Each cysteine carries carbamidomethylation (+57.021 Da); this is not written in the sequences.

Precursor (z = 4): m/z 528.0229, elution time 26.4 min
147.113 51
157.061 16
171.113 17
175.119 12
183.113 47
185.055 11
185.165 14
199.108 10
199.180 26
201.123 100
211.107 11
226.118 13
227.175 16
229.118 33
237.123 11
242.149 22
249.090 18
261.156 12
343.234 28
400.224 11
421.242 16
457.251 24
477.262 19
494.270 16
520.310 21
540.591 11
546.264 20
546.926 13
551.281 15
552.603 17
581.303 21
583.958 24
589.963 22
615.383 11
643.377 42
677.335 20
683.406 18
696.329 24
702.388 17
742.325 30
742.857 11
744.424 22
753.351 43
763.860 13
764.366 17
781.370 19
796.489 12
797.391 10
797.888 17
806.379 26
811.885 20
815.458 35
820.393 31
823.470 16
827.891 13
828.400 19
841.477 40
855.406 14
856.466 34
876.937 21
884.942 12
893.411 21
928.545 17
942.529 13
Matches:
#1 EVILQVDDERRNTEQHK, probability 0.90
Modified residues: none | Chemical formula: C87H145N29O32 | Theoretical neutral mass: 2108.0610 Da | Matched intensity: 20% | Bonds covered: 5 of 16 | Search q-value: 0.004 | Protein: Myosin-9 (MYH9, A0A671YF00) | Protein positions: 1860-1876 | Protein's organism: Sparus aurata | Residues the ladder does not order: E1-V2, V6-H16
What each peak is: 201.123 -> a2; 147.113 -> y1; 229.118 -> b2; 589.963 -> y14(3+); 828.400 -> y13(2+) M+1; 764.366 -> y12(2+) M+1; 827.891 -> y13(2+); 763.860 -> y12(2+); 211.107 -> b2-H2O

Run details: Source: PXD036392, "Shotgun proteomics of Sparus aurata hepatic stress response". The biological source of the sample is Sparus aurata. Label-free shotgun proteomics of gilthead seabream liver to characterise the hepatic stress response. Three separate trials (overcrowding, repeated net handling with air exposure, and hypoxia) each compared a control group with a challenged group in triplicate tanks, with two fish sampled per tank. Sample details: material: liver; trial: overcrowding; time: 54 days. Proteins were subjected to digestion with trypsin. Spectrometer: Q Exactive.